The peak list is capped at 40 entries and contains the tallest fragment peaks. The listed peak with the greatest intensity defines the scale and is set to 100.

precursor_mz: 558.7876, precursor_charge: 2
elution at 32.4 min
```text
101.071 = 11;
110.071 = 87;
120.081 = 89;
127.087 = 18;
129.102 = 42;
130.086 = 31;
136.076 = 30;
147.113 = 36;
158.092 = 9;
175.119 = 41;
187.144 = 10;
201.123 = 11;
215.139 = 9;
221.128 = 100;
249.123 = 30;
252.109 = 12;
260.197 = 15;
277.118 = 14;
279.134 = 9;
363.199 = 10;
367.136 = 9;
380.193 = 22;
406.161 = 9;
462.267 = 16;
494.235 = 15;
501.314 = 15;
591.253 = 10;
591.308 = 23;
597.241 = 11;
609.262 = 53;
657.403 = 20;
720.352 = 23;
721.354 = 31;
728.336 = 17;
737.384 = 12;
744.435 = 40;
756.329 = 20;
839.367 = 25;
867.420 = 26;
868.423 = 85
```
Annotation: 110.071 (imm. H), 120.081 (imm. F), 129.102 (y1-18), 130.086 (y1-17), 147.113 (y1), 215.139 (a2), 221.128 (int. FT-28), 249.123 (int. FT), 252.109 (int. HN), 260.197 (y2), 367.136 (int. HND), 380.193 (b3), 494.235 (b4), 591.253 (b5-18), 609.262 (b5), 720.352 (y6-17), 728.336 (a6), 737.384 (y6), 756.329 (b6), 839.367 (b7-18)
Putative peptide: (+27.99)-LTHNDFTLK
ID confidence: high, 85%
Could also be: nothing close
Mods: formylation on the N-terminus | Elemental formula: C50H77N13O16 | Precursor mass error: -0.4 ppm | Backbone bonds with an ion: 6 of 8 | Species: Scylla paramamosain | Precursor neutral mass: 1115.561 Da | Residues the ladder does not order: L1-H3

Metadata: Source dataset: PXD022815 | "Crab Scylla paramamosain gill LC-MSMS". Material from Scylla paramamosain was analysed. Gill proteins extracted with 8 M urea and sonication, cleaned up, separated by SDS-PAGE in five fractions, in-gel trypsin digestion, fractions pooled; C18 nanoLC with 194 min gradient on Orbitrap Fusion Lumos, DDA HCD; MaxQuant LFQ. The sample was digested using trypsin. The instrument was Orbitrap Fusion Lumos, and the fragmentation method was HCD.